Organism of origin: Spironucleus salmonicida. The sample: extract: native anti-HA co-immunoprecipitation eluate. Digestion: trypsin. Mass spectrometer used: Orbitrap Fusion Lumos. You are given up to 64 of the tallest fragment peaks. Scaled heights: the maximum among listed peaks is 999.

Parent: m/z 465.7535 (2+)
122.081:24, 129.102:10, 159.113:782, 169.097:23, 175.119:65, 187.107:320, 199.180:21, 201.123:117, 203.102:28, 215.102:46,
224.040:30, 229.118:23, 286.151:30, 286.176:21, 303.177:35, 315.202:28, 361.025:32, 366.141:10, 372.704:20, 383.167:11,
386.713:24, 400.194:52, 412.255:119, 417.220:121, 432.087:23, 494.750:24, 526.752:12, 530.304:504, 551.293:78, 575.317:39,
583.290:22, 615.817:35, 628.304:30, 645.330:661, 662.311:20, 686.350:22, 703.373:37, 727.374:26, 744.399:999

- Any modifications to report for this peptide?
  No.

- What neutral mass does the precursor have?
  By the relation M = (m/z − 1.00728) × 2, M is 929.492 Da.

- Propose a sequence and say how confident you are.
  * SVVDINQR (99%)

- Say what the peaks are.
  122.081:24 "unassigned", 129.102:10 "unassigned", 159.113:782 "a2+", 169.097:23 "b2-H2O+", 175.119:65 "y1+", 187.107:320 "b2+", 199.180:21 "unassigned", 201.123:117 "internal DI-CO", 203.102:28 "unassigned", 215.102:46 "internal VD",
224.040:30 "unassigned", 229.118:23 "internal DI", 286.151:30 "y2-NH3+", 286.176:21 "b3+", 303.177:35 "y2+", 315.202:28 "unassigned", 361.025:32 "unassigned", 366.141:10 "unassigned", 372.704:20 "y6++", 383.167:11 "unassigned",
386.713:24 "unassigned", 400.194:52 "y3-NH3+", 412.255:119 "unassigned", 417.220:121 "y3+", 432.087:23 "unassigned", 494.750:24 "unassigned", 526.752:12 "unassigned", 530.304:504 "y4+", 551.293:78 "unassigned", 575.317:39 "unassigned",
583.290:22 "unassigned", 615.817:35 "unassigned", 628.304:30 "y5-NH3+", 645.330:661 "y5+", 662.311:20 "unassigned", 686.350:22 "unassigned", 703.373:37 "unassigned", 727.374:26 "y6-NH3+", 744.399:999 "y6+"

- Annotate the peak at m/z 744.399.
  The ion y6+ accounts for m/z 744.399: the last 6 residues (VDINQR), charge 1+.

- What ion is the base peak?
  The peak at m/z 744.399 is assigned to y6+, which represents the last 6 residues (VDINQR), charge 1+.